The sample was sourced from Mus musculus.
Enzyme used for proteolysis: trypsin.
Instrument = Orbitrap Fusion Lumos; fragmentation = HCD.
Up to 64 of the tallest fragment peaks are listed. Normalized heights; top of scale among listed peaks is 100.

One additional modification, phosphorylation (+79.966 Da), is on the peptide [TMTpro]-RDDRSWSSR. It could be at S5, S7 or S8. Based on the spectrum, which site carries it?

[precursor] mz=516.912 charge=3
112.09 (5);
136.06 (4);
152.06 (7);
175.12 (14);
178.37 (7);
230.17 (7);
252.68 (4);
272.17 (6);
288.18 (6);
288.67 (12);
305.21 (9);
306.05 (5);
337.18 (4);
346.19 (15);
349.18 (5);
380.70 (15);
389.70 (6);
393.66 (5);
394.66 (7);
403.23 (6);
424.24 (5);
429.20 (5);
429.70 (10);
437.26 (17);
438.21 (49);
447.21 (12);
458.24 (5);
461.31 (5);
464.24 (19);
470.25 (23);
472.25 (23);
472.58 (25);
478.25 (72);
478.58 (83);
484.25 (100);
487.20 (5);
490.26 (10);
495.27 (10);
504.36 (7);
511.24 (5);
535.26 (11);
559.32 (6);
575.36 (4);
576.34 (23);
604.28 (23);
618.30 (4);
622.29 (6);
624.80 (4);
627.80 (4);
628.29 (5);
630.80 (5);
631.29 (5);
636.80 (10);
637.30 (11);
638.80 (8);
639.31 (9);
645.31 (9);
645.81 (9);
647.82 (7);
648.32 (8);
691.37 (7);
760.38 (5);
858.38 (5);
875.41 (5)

The site that agrees with y3 at 349.18 and y4 at 535.26 is S5 and not S7. Supporting ion data: y3 at 349.18 and y4 at 535.26. Fit: S5, not S8. The peptide is [TMTpro]-RDDRS[Phospho]WSSR, with the modification on S5.

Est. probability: 95%
Peak labels:
112.09	imm(R-NH3)
175.12	y1
288.67	b2^2
305.21	whole tag
337.18	b3-H2O^2
346.19	b3^2
349.18	y3
380.70	y6-H3PO4^2
424.24	b4^2
438.21	y7-H3PO4^2
461.31	b1
484.25	prec-H3PO4^3
487.20	y7^2
511.24	prec-NH3^3
535.26	y4
559.32	b2-NH3
576.34	b2
604.28	y5-H3PO4
691.37	b3
760.38	y6-H3PO4
875.41	y7-H3PO4